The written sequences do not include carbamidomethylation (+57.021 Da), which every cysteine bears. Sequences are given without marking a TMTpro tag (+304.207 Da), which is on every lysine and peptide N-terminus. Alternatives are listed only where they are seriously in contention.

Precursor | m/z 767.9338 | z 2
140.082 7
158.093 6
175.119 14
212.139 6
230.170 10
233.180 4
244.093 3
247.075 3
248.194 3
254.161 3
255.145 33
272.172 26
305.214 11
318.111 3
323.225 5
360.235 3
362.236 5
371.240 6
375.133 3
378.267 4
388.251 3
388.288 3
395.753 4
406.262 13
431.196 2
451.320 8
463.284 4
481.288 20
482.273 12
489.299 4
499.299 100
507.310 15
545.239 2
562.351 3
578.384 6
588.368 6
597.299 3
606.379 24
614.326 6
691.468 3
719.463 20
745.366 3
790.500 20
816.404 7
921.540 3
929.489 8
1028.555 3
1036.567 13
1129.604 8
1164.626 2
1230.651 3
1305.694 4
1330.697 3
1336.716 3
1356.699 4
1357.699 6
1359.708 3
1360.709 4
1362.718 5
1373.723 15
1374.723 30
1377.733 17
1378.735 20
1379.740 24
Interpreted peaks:
- 175.119: y1
- 272.172: y2
- 371.240: y3
- 499.299: y4
- 614.326: y5
- 745.366: y6
- 816.404: y7
- 929.489: y8
- 1028.555: y9
- 1129.604: y10
- 406.262: b1
- 507.310: b2
- 606.379: b3
- 719.463: b4
- 790.500: b5
- 921.540: b6
- 1036.567: b7
- 1164.626: b8
- 158.093: y1-NH3
- 254.161: y2-H2O
- 255.145: y2-NH3
- 481.288: y4-H2O
- 482.273: y4-NH3
- 597.299: y5-NH3
- 489.299: b2-H2O
- 588.368: b3-H2O
- 378.267: a1
- 578.384: a3
- 691.468: a4
- 244.093: internal DQ
- 247.075: internal MD
- 318.111: internal AMD
- 375.133: internal MDQ
- 431.196: internal LAMD
- 305.214: intact tag
ID: TTVLAMDQVPR (confidence 99%)
Elemental formula: C60[13C]7H116N16[15N]2O20S; Error: +1.4 ppm; Order not fixed by the main ion series: none

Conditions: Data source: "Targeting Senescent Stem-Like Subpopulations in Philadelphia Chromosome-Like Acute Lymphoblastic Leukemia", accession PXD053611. Sampled organism(s): Mus musculus. Experimental condition: run type: fraction series; material: leukemia cells from xenograft; health: CRLF2-rearranged Ph-like B-cell acute lymphoblastic leukemia; treatment: ruxolitinib in vivo; extract: TiO2 phosphopeptide enrichment; mixed channels: ruxolitinib 0, 3, 7, 28, 56 days in two xenograft models; fraction: 13. The sample was digested using trypsin. Mass spectrometer Q Exactive HF, fragmentation HCD.